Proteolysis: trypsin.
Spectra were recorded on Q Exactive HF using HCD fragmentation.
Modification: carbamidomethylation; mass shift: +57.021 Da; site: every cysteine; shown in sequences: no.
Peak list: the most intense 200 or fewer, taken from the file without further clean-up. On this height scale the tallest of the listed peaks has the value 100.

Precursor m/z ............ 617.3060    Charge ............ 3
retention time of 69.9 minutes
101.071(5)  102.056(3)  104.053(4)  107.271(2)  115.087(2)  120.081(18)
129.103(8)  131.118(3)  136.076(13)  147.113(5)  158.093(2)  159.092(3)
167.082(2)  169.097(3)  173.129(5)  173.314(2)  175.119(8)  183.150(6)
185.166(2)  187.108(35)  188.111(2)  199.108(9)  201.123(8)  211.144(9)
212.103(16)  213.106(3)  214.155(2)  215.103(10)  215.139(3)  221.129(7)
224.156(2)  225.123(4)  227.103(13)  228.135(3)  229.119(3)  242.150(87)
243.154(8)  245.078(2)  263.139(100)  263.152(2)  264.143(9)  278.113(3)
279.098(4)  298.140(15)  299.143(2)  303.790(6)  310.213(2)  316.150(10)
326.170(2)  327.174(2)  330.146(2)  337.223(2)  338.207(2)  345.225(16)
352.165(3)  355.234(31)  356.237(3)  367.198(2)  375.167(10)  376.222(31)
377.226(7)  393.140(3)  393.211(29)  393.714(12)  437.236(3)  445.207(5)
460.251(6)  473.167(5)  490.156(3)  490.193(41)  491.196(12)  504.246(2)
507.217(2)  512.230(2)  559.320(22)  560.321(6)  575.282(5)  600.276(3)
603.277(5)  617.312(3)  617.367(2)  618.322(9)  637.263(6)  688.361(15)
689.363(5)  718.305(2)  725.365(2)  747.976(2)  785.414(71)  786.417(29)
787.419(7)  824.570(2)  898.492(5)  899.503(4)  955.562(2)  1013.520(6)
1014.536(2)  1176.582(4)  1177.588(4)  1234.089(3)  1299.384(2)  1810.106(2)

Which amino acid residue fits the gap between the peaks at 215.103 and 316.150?
Subtraction gives 101.047, which matches the residue mass of threonine (T) (101.048).

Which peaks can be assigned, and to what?
ion	m/z
immonium E	102.056
immonium F	120.081
immonium Y	136.076
y1-NH3	158.093
y1	175.119
a2	187.108
a2 M+1	188.111
b2	215.103
b3-H2O	298.140
b3-H2O M+1	299.143
b3	316.150
internal-DIP	326.170
y3	345.225
internal-PNY	375.167
internal-NYD	393.140
y7 2+	393.211
y7 2+ M+1	393.714
b4-H2O	445.207
y4	460.251
internal-PNYD	490.193
internal-PNYD M+1	491.196
y5	559.320
y5 M+1	560.321
internal-PNYDI	603.277
y6	688.361
y6 M+1	689.363
y7	785.414
y7 M+1	786.417
y7 M+2	787.419
y8	898.492
y8 M+1	899.503
y9	1013.520
y10	1176.582
y10 M+1	1177.588

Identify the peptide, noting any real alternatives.
DVTFPNYDIPEVDAVR
Confidence: 99%

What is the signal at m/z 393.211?
m/z 393.211: y7 2+, the last 7 residues (PEVDAVR), charge 2+.

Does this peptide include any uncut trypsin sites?
It has none.

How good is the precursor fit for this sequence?
Theoretical m/z = 617.3037, thus error = +3.7 ppm.

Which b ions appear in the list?
b2 and b3.